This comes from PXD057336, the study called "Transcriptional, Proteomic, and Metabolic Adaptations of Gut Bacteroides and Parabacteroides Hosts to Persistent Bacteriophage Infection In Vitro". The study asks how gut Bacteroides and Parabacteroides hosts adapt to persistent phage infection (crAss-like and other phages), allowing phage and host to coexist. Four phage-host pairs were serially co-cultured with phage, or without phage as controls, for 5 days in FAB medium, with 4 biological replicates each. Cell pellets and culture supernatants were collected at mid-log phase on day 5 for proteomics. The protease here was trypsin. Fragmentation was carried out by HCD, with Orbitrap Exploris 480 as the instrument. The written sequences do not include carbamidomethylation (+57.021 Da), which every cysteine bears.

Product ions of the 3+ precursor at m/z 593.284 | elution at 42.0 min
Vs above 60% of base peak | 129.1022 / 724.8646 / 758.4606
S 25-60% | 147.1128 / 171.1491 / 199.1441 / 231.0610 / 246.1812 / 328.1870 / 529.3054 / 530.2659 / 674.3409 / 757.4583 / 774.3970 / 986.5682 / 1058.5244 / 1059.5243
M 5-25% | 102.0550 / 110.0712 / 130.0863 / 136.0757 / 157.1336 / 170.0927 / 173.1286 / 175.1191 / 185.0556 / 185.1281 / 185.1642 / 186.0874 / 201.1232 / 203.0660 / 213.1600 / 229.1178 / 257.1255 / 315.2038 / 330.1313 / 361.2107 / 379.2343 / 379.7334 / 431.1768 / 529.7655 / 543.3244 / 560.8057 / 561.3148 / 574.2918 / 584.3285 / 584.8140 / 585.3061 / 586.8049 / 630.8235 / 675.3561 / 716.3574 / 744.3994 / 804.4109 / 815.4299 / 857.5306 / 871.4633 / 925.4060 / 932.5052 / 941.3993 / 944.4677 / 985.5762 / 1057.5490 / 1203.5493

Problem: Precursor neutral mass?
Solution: (m/z − 1.00728) × 3 = 1776.830 Da.

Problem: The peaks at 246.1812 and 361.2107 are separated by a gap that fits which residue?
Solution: Gap of 115.0295 observed, consistent with residue mass 115.0269 for aspartate (D).

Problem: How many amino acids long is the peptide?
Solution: It has 16 residues.

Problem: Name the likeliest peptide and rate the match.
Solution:
#1 DDVTSAEQKENTVDVK	confident

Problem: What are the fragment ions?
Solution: 147.1128 (y1); 246.1812 (y2); 361.2107 (y3); 804.4109 (y7); 932.5052 (y8); 630.8235 (y11++); 674.3409 (y12++); 724.8646 (y13++); 774.3970 (y14++); 231.0610 (b2); 330.1313 (b3); 431.1768 (b4); 129.1022 (y1-H2O); 130.0863 (y1-NH3); 716.3574 (y13-NH3++); 203.0660 (a2); 102.0550 (imm. E)

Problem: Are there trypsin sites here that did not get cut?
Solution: Yes, 1; the enzyme did not cut after K9.

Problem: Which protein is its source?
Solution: ATP synthase subunit a (atpB, A0A6N2U3H5, Bacteroides intestinalis), residues 40 to 55.